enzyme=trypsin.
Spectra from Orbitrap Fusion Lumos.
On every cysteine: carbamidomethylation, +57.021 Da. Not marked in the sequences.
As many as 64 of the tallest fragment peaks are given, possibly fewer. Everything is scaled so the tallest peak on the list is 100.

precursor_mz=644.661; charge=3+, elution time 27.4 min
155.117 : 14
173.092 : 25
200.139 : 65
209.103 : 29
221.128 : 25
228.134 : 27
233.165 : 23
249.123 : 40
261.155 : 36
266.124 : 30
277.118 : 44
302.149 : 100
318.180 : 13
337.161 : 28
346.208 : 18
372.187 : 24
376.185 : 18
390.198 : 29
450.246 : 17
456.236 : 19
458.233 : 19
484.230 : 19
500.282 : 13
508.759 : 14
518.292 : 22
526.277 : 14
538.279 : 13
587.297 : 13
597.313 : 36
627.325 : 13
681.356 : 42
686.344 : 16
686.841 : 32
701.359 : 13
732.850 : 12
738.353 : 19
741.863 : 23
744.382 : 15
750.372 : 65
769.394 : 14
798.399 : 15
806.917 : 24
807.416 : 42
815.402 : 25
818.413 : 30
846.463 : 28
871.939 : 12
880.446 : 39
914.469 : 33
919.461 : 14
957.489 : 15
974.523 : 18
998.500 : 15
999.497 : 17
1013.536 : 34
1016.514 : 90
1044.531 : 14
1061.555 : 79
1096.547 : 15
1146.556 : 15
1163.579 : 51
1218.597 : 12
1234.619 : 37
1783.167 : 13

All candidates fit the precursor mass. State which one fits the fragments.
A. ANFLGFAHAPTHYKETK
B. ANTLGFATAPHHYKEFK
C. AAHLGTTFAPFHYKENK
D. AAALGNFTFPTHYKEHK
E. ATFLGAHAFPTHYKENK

Answer: E

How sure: very high
Labelled peaks: 173.092 [b2], 209.103 [internal-AH], 221.128 [internal-TF-CO], 249.123 [internal-TF], 261.155 [y2], 266.124 [internal-GAH], 302.149 [b3-H2O], 318.180 [internal-FLG], 337.161 [internal-GAHA], 372.187 [y3-H2O], 390.198 [y3], 500.282 [y4-H2O], 508.759 [y8++], 518.292 [y4], 538.279 [y14+++], 587.297 [y15+++], 627.325 [internal-PTHYK], 681.356 [y5], 686.344 [y11++], 741.863 [y13-NH3++], 750.372 [y13++], 769.394 [b8], 798.399 [y14-NH3++], 806.917 [y14++], 807.416 [y14++ isotope], 818.413 [y6], 871.939 [y15-NH3++], 880.446 [y15++], 919.461 [y7], 998.500 [y8-H2O], 999.497 [y8-H2O isotope], 1016.514 [y8], 1096.547 [b11-H2O], 1146.556 [y9-NH3], 1163.579 [y9], 1234.619 [y10]
Likely co-fragmented peptide: NLSQNSLSVAQK, 2+, precursor 644.84. Ions: 228.134 [b2], 346.208 [y3], 846.463 [y8], 974.523 [y9], 1061.555 [y10]